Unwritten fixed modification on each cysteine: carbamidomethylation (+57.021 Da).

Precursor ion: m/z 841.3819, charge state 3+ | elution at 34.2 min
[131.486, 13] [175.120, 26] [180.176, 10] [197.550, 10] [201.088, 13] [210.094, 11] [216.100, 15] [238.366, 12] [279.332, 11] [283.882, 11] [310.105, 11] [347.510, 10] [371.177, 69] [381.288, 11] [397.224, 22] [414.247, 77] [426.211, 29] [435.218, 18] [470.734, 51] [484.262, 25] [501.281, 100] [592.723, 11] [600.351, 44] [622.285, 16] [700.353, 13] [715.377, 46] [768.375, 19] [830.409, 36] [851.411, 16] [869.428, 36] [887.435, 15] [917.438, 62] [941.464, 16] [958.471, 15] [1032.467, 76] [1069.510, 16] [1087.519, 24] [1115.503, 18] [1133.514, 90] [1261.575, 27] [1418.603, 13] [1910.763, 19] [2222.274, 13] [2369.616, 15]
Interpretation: CPILGGTSTAESSQTDSDDVSPAAR - 0.99
Modifications: only the fixed ones | Monoisotopic mass: 2521.1238 Da | Bond coverage: 15 of 24 | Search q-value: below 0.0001 | From protein: non-specific serine/threonine protein kinase (LOC113498080, A0A7E5VZN1) | Protein positions: 851-875 | Observed mass: 2521.124 Da | Stretches of unproven order: C1-I3, G5-T9, P22-A24
Peak annotations: y1 175.12 | AE internal 201.09 | SQ internal 216.10 | b3 371.18 | y4-NH3 397.22 | y4 414.25 | b4 484.26 | y5 501.28 | y6 600.35 | y12-H2O²⁺ 622.29 | y7 715.38 | b8-H2O 768.38 | y8 830.41 | b9-H2O 869.43 | b9 887.44 | y9 917.44 | b10 958.47 | y10 1032.47 | b11-H2O 1069.51 | b11 1087.52 | y11-H2O 1115.50 | y11 1133.51 | b13 1261.58 | y14-NH3 1418.60

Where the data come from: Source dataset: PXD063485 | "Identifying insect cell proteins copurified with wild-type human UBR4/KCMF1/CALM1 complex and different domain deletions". Species sampled: Trichoplusia ni. Sample conditions: strain: High Five cells; material: purified recombinant human UBR4/KCMF1/CALM1 complex with copurified insect proteins; extract: HisTrap affinity and size-exclusion purification. The sample was digested using trypsin. Instrument: Orbitrap Exploris 480; fragmentation: HCD.